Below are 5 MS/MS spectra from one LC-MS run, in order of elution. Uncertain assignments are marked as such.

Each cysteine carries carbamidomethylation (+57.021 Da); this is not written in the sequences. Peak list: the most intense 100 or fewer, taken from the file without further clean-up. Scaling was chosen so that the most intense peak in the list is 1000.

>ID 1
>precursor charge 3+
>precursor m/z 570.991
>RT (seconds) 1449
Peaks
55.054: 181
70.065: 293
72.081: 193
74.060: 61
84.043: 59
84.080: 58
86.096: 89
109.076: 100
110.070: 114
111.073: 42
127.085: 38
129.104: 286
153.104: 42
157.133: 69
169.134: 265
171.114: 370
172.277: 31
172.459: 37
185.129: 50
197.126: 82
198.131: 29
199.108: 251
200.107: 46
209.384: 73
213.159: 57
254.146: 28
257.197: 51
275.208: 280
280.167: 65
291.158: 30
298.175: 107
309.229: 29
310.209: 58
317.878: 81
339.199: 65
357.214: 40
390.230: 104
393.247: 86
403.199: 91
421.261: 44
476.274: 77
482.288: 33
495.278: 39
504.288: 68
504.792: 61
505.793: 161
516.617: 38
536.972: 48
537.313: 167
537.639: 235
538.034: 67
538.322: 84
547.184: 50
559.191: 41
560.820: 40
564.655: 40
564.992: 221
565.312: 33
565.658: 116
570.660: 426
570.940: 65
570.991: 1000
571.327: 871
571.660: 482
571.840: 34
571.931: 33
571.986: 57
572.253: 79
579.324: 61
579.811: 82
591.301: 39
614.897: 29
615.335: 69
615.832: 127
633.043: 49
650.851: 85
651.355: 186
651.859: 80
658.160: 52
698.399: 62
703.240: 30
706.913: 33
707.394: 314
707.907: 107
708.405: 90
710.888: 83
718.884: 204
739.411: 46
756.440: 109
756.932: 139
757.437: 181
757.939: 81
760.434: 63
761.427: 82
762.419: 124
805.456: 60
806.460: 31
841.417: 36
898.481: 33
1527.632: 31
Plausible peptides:
  TPVLAAFLHGISNN(deam)KK - 0.95
Theoretical neutral mass: 1709.9465 Da
Ions assigned:
ion	m/z
imm(P)	70.065
imm(V)	72.081
y1 2+	74.060
imm(K-NH3)	84.080
imm(L/I)	86.096
imm(H)	110.070
y1-H2O	129.104
LA-CO internal	157.133
PV-CO internal	169.134
a2	171.114
LA internal	185.129
PV internal	197.126
PV internal 13C	198.131
b2	199.108
VL internal	213.159
y2-H2O	257.197
y2	275.208
b3-H2O	280.167
b3	298.175
y3	390.230
b4-H2O	393.247
b5	482.288
b10-H2O 2+	495.278
b10 2+	504.288
b10 2+ 13C	504.792
b11 2+	560.820
p-H2O 3+	564.992
p-NH3 3+	565.312
p 3+	570.991
p 3+ 13C	571.327
p 3+ 13C2	571.660
y10 2+	579.811
y5	591.301
y11 2+	615.335
y12 2+	650.851
y13-H2O 2+	698.399
y13 2+	707.394
b14 2+	718.884
y14 2+	756.932
y14 2+ 13C	757.437
y14 2+ 13C2	757.939
y7	761.427
y15 2+	805.456
y8	898.481

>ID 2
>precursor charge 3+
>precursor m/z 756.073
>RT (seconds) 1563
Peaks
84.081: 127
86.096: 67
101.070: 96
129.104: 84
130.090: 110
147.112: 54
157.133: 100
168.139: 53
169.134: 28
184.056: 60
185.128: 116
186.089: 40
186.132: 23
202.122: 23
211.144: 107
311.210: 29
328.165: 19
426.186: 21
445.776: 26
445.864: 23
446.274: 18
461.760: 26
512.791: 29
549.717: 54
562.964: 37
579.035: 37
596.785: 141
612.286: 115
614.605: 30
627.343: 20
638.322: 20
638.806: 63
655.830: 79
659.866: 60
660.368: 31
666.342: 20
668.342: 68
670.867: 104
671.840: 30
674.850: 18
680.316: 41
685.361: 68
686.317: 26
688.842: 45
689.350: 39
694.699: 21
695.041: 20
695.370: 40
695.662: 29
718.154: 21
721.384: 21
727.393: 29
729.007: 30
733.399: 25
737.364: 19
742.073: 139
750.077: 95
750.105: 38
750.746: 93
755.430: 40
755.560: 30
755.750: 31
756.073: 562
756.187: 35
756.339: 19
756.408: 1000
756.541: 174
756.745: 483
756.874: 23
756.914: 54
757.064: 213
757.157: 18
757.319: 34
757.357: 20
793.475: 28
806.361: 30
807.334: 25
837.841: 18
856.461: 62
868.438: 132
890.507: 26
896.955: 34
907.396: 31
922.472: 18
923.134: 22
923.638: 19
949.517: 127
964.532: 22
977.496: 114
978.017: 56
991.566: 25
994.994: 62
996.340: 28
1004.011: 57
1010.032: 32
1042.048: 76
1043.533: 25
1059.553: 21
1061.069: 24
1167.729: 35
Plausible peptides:
  ALQGWKELPTETPLVSAYLK + a sodium ion in place of a proton (+21.982 Da) (site open) - 0.90
Ions assigned:
ion	m/z
imm(K-NH3)	84.081
imm(L/I)	86.096
imm(Q)	101.070
y1	147.112
a2	157.133
b2	185.128
b2 13C	186.132
y8 2+	445.776
y8 2+ 13C	446.274
b11 2+	638.322
y12 2+	670.867
b12-NH3 2+	680.316
b12 2+	688.842
b12 2+ 13C	689.350
y18 3+	694.699
y13 2+	727.393
b13 2+	737.364
p-H2O 3+	750.077
p 3+	756.073
p 3+ 13C	756.408
p 3+ 13C2	756.745
y7	793.475
b17 2+	922.472
y17 2+	977.496
y9	991.566
b18-H2O 2+	994.994
b18 2+	1004.011

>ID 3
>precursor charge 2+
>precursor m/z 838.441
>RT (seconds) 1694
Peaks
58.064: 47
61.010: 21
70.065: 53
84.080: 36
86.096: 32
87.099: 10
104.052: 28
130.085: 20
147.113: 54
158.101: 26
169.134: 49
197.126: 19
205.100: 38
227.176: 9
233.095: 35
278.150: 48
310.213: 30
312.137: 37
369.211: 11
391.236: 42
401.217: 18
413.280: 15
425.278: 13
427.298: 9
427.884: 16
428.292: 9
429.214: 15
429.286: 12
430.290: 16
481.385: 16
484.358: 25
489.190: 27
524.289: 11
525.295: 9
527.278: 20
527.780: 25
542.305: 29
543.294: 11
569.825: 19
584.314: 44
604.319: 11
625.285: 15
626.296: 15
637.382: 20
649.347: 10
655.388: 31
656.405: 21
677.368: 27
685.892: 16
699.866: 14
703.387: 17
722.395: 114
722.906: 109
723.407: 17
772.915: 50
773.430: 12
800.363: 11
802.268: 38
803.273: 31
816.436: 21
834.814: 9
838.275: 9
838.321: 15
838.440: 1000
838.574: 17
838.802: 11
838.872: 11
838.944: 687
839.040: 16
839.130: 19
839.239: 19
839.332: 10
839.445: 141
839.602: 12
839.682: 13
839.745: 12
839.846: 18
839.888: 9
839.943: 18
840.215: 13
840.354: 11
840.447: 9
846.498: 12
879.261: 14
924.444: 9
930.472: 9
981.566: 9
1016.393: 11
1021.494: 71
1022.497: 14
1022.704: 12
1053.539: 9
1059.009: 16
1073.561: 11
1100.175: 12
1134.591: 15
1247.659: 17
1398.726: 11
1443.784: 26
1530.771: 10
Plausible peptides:
  MTPVLLPEAVPDIMK with a sodium ion in place of a proton (+21.982 Da) (unlocalised) - 0.90
Ions assigned:
ion	m/z
imm(P)	70.065
imm(K-NH3)	84.080
imm(L/I)	86.096
imm(M)	104.052
y1-NH3	130.085
y1	147.113
PV-CO internal	169.134
PV internal	197.126
a2	205.100
LL internal	227.176
b2	233.095
y2	278.150
PVL internal	310.213
b3-H2O	312.137
y3	391.236
a4	401.217
b4	429.214
b5-H2O	524.289
b5	542.305
b6-H2O	637.382
b6	655.388
y13 2+	722.395
y14 2+	772.915
y7	773.430
p 2+	838.440
y8	924.444
y9	1021.494
y9 13C	1022.497
b10	1073.561
y10	1134.591
y11	1247.659
b13	1398.726
y13	1443.784

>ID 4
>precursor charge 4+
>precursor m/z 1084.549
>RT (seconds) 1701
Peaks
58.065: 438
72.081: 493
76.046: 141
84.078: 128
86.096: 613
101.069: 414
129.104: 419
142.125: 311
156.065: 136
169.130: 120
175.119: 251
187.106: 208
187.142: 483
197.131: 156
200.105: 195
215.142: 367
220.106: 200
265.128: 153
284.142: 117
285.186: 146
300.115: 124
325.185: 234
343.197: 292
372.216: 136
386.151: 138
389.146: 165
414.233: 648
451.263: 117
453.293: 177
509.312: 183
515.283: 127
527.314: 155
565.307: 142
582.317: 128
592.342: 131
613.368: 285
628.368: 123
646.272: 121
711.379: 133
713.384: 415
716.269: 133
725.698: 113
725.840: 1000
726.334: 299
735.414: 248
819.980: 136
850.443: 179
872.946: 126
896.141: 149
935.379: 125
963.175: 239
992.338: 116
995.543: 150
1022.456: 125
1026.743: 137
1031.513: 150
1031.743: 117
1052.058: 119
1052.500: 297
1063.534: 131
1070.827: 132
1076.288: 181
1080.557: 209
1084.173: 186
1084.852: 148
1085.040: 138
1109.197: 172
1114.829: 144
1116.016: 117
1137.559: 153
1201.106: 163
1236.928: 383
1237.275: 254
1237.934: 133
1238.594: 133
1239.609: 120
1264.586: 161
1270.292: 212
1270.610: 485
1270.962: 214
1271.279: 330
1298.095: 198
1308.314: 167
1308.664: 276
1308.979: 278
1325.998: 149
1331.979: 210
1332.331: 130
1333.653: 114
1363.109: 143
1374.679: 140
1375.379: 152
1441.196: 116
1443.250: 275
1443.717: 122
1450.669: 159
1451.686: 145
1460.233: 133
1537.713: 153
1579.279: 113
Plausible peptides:
  LTQALTGQLSIPIKFEYSN(deam)GHVGNLMAPDSVSDDGLNIYR - 0.40
  LTQALTGQLSIPIKFEYSNGHVGN(deam)LMAPDSVSDDGLNIYR - 0.40
  LTQALTGQLSIPIKFEYSNGHVGNLMAPDSVSDDGLNIYR via the M+1 peak - 0.05
Ions assigned (first sequence):
ion	m/z
imm(V)	72.081
imm(L/I)	86.096
y1	175.119
a2	187.142
b2-H2O	197.131
b2	215.142
b3-H2O	325.185
b3	343.197
b4	414.233
y3	451.263
b5-H2O	509.312
b5	527.314
y4	565.307
b6	628.368
y13 2+	725.840
y6	735.414
y7	850.443
b10-H2O	995.543
y9	1052.500
y11	1238.594
y35 3+	1270.292
y24 2+	1298.095
b27 2+	1443.250
y13	1450.669

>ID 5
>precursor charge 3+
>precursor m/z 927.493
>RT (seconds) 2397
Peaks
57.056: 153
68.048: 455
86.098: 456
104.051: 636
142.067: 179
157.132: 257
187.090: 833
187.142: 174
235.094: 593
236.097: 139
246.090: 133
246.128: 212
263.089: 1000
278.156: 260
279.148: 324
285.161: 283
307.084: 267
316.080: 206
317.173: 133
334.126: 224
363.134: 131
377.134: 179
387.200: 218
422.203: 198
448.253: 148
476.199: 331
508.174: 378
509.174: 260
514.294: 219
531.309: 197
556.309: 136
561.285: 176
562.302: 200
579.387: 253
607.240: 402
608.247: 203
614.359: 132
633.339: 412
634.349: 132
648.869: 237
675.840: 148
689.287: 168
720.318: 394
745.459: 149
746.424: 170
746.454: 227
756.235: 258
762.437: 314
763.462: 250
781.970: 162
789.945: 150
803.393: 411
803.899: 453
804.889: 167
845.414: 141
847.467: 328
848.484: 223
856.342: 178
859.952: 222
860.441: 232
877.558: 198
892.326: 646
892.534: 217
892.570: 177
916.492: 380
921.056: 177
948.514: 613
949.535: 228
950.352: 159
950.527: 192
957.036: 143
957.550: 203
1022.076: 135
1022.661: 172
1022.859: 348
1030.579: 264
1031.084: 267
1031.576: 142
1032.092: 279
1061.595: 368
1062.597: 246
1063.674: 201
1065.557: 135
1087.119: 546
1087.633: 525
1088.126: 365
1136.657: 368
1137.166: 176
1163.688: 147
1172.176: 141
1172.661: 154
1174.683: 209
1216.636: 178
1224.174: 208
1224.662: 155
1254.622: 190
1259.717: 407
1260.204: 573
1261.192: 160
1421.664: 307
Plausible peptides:
  MMACAVIFGTRP(ox)ALALITTIANVAMK - 0.75
Ions assigned:
ion	m/z
imm(L/I)	86.098
imm(M)	104.051
a2	235.094
a2 13C	236.097
b2	263.089
y2	278.156
y6 2+	317.173
b3	334.126
y4	448.253
y10 2+	531.309
y5	562.302
y12-H2O 2+	614.359
y6	633.339
y6 13C	634.349
y7	746.424
b15 2+	803.899
y8	847.467
b16 2+	860.441
y9	948.514
y10	1061.595
y10 13C	1062.597
b20-H2O 2+	1065.557
y11	1174.683
b23 2+	1216.636
y23 2+	1224.174
y24 2+	1259.717

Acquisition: The sample was digested using trypsin. The data were collected using CID fragmentation.